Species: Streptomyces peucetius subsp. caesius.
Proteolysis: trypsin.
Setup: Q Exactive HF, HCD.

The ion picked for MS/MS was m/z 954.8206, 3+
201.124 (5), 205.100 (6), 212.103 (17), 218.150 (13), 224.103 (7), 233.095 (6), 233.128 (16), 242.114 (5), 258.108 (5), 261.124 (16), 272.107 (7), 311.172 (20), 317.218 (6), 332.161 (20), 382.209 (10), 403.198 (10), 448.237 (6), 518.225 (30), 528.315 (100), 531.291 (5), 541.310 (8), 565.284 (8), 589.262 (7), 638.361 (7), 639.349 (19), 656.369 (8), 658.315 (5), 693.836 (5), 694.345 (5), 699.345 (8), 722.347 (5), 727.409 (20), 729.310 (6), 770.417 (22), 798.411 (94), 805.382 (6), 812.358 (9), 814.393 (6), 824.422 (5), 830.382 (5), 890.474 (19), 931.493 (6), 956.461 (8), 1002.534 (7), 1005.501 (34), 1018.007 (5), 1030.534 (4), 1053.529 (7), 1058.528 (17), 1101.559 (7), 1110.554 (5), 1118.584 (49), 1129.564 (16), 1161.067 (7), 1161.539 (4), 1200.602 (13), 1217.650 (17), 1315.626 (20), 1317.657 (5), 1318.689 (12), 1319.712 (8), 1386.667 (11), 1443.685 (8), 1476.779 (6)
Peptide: AADDRLGVPYAADAGTTVIDYAQPNVAK
Match confidence: secure, 99%
Modifications: none
Chemical formula: C125H196N34O43
Theoretical neutral mass: 2861.4196 Da
Mass error: +7.1 ppm
Bonds covered: 20 of 27
Neutral mass: 2861.440 Da
Order not fixed by the main ion series: A1-D3, D4-G7, P24-N25, A27-K28
Labelled peaks: 528.315 [y5] | 798.411 [b8] | 1118.584 [y10] | 1005.501 [y9] | 518.225 [int PYAAD] | 770.417 [a8] | 1315.626 [b13] | 311.172 [int PNV] | 332.161 [int PYA] | 727.409 [y7] | 890.474 [y8] | 639.349 [y6-17] | 212.103 [int PN] | 1217.650 [y11] | 1058.528 [b10] | 233.128 [int PY-28] | 1129.564 [b11] | 261.124 [int PY] | 1200.602 [b12] | 218.150 [y2] | 1318.689 [y12] | 1386.667 [b14] | 382.209 [int PNVA] | 403.198 [int PYAA] | 699.345 [b7] | 656.369 [y6] | 565.284 [b11^2+] | 1443.685 [b15] | 1101.559 [y10-17] | 589.262 [int PYAADA] | 317.218 [y3] | 1476.779 [y14] | 814.393 [b17-18^2+] | 448.237 [b9^2+] | 722.347 [b15^2+] | 693.836 [b14^2+] | 658.315 [b13^2+] | 258.108 [b3] | 201.124 [y2-17] | 1030.534 [a10]